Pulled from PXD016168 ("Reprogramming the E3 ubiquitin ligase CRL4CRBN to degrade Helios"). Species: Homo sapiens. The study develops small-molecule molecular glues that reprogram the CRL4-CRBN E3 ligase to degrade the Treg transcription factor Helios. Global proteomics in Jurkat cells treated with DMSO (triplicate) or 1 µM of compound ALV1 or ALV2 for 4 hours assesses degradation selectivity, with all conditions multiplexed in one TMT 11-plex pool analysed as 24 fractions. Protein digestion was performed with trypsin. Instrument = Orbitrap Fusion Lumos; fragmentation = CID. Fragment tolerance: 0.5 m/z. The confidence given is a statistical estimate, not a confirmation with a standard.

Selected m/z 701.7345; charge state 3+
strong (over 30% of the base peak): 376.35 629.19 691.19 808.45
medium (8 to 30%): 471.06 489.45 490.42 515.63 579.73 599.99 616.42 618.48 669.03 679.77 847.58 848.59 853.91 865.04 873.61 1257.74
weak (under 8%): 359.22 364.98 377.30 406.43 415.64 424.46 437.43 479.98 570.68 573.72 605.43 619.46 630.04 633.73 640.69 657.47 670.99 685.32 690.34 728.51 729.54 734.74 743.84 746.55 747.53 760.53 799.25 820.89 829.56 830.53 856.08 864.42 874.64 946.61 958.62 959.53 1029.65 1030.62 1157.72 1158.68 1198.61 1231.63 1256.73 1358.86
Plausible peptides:
#1 [TMT6plex]-AGWLATEAQVTQELK[TMT6plex]: 99%
Elemental formula: C89[13C]8H157N21[15N]2O28
Theoretical neutral mass: 2102.1777 Da
Error: +1.9 ppm
Explained intensity: 47%
Backbone bonds with an ion: 10 of 14
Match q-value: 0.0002
Source protein: Speckle targeted PIP5K1A-regulated poly(A) polymerase (TUT1, Q9H6E5)
Taxon: Homo sapiens
Precursor neutral mass: 2102.182 Da
Peak identities: [(629.19, "b10^2"), (376.35, "y1"), (489.45, "y2"), (679.77, "b11^2 or y10-H2O^2"), (873.61, "y13^2"), (847.58, "y5"), (618.48, "y3"), (515.63, "b8^2"), (848.59, "y5 iso1"), (490.42, "y2 iso1"), (1257.74, "y9-NH3"), (579.73, "b9^2"), (471.06, "b7-H2O^2"), (746.55, "y4"), (377.30, "y1 iso1"), (619.46, "y3 iso1"), (1256.73, "b10"), (1157.72, "b9"), (830.53, "y5-NH3"), (958.62, "b7"), (479.98, "b7^2"), (424.46, "y5^2"), (959.53, "b7 iso1"), (657.47, "b4"), (1029.65, "b8"), (946.61, "y6")]